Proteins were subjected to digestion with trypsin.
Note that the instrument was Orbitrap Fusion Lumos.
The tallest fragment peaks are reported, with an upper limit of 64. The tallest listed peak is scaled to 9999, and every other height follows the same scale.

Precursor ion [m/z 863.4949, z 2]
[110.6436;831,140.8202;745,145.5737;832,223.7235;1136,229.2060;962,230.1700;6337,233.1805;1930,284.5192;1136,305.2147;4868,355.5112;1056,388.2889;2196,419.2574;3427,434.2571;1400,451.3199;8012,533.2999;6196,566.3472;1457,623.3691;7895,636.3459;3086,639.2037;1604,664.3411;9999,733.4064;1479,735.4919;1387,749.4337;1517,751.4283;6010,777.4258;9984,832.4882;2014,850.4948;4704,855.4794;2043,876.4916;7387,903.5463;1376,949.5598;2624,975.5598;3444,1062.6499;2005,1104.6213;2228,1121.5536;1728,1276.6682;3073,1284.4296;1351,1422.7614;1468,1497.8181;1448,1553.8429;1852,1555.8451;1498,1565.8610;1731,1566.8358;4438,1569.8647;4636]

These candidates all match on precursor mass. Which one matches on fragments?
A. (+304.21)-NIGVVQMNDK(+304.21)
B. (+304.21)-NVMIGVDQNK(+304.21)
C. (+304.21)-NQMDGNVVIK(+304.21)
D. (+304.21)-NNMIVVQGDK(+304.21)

Answer: D, (+304.21)-NNMIVVQGDK(+304.21). Matched b and y ion counts: 3 for A, 2 for B, 2 for C and 13 for D.

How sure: 99%
Peak identities:
451.32 y(1)
566.35 y(2)
623.37 y(3)
751.43 y(4)
850.49 y(5)
949.56 y(6)
1062.65 y(7)
419.26 b(1)
533.30 b(2)
664.34 b(3)
777.43 b(4)
876.49 b(5)
975.56 b(6)
832.49 y(5)-H2O
636.35 a(3)
749.43 a(4)
305.21 cleaved tag